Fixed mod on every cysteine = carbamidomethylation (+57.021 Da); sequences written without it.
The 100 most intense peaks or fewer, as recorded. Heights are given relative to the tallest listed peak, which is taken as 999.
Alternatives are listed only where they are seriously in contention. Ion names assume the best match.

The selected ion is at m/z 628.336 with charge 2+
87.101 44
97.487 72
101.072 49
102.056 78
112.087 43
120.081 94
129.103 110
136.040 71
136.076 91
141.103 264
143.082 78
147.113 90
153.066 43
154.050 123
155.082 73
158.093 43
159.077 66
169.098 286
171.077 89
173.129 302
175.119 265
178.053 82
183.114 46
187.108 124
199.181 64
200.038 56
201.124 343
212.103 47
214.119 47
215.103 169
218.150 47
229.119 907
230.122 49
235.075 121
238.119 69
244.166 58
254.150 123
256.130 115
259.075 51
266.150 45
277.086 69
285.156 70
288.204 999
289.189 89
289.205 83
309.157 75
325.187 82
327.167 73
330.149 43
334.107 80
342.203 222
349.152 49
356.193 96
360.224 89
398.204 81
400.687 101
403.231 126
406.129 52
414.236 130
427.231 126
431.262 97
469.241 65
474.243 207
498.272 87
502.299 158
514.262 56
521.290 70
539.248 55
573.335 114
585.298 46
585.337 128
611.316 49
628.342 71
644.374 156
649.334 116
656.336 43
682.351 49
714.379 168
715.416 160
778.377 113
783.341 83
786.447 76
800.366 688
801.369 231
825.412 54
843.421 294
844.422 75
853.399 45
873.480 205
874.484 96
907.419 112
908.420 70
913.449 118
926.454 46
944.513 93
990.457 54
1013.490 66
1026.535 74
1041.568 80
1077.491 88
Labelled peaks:
ion	m/z
y1 +K	147.113
y2 +A	218.150
y3 +A	289.189
y4 +A	360.224
y5 +A	431.262
y6 +A	502.299
y7 +A	573.335
y8 +A	644.374
y9 +A	715.416
y10 +A	786.447
y11 +S	873.480
y12 +A	944.513
y13 +P	1041.568
y13²⁺	521.290
b2 +AE[+14.0157]	215.103
b10	825.412
y1-H2O	129.103
y2-NH3	201.124
y5-NH3	414.236
a2	187.108
y11+i	874.484
Peptide candidates:
1. AE[+14.0157]PASAAAAAAAAAK [90%]
Mods: methylation on E2
Molecular formula: C53H90N16O19
Intensity explained: 21%
Bond coverage: 13 of 14
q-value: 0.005
Measured neutral mass: 1254.657 Da
Order not fixed by the main ion series: A1-E2

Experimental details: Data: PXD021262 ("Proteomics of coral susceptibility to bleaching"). Sample details: organism: Montipora capitata; material: coral tissue and skeletal matrix. The enzyme used for digestion was trypsin. Fragmentation by HCD; spectra measured on Q Exactive.